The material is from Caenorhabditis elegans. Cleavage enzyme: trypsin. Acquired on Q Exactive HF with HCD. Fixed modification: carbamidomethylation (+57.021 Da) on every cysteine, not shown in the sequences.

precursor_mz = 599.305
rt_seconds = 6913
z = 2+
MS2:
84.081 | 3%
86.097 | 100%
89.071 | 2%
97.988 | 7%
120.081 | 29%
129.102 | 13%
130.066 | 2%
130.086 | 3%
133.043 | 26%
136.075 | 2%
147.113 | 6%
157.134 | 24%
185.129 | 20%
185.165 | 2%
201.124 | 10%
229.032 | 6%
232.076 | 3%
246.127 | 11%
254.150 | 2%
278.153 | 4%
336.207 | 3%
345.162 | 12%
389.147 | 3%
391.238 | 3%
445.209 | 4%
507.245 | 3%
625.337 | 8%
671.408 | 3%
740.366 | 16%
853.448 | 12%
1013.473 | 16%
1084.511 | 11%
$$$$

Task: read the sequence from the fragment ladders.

The precursor at m/z 599.305 with charge 2+ has a neutral mass of 1196.595 Da.

y ladder as read from the C-terminus, with water plus a proton (19.018) as the base:
y1 147.113: +128.095 = K
y2 278.153: +131.040 = M
y3 391.238: +113.085 = L/I
y5 625.337: +234.099 = a gap, perhaps A + Y, or F + S, or H + P
y6 740.366: +115.029 = D
y7 853.448: +113.082 = L/I
y8 1013.473: +160.025 = C(+57.02)
y9 1084.511: +71.038 = A
What is left from the last y ion to MH+: 113.09 = L/I

b ions in order from the N-terminus, measured from a proton (1.007):
b2 185.129: +184.122 = a gap, perhaps A + L/I
b3 345.162: +160.033 = C(+57.02)

What the steps support is LACLD<gap 234.099>LMK; they leave the rest open. Any L could be I.

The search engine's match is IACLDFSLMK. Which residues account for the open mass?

234.099 Da is FS, whose residues add up to 234.100.
Whole peptide: calculated 1196.593 Da, measured 1196.595.

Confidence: 99%
Peak annotations: K-NH3 immonium 84.081, L/I immonium 86.097, F immonium 120.081, y1-H2O+ 129.102, y1-NH3+ 130.086, C(cam) immonium 133.043, y1+ 147.113, a2+ 157.134, b2+ 185.129, int. SL 201.124, int. AC 232.076, y2+ 278.153, b3+ 345.162, int. CLD 389.147, y3+ 391.238, y8++ 507.245, y5+ 625.337, y6+ 740.366, y7+ 853.448, y8+ 1013.473, y9+ 1084.511